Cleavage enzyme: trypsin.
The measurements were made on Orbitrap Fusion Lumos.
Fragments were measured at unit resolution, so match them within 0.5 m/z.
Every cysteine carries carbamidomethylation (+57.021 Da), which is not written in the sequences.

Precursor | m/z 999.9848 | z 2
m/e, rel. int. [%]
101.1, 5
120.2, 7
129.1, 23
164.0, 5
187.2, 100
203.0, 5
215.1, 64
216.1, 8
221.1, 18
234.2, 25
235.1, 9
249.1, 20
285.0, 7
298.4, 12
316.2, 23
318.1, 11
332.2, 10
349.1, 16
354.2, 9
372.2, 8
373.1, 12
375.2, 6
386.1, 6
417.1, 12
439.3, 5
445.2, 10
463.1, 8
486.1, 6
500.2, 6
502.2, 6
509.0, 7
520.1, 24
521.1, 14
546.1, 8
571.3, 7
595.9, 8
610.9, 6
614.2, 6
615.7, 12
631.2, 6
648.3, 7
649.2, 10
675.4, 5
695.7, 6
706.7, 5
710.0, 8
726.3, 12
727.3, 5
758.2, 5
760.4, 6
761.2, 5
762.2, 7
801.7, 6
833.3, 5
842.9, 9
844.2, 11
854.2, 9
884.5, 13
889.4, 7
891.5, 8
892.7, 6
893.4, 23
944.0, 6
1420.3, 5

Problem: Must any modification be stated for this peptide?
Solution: The answer is no.

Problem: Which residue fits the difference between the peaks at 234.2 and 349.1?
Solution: Subtraction gives 114.9, which matches the residue mass of aspartate (D) (115.0).

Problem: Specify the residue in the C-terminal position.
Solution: Residue: lysine (K).

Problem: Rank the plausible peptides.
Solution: TITFTSSKNEELQGNDSK - high, 99%

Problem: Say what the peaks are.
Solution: 187.2 (a2), 215.1 (b2), 234.2 (y2), 520.1 (y5), 129.1 (y1-H2O), 316.2 (b3), 893.4 (y16^2+), 349.1 (y3), 445.2 (y4-H2O or b4-H2O), 332.2 (y3-NH3), 842.9 (y15^2+), 120.2 (Imm-F), 648.3 (y6), 502.2 (y5-H2O)

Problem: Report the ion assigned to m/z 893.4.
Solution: Ion: y16^2+. m/z: 893.4. Corresponds to the last 16 residues (TFTSSKNEELQGNDSK), charge 2+.

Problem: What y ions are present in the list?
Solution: y2, y3, y5, y6, y15 and y16.

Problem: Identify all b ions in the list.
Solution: b2 and b3.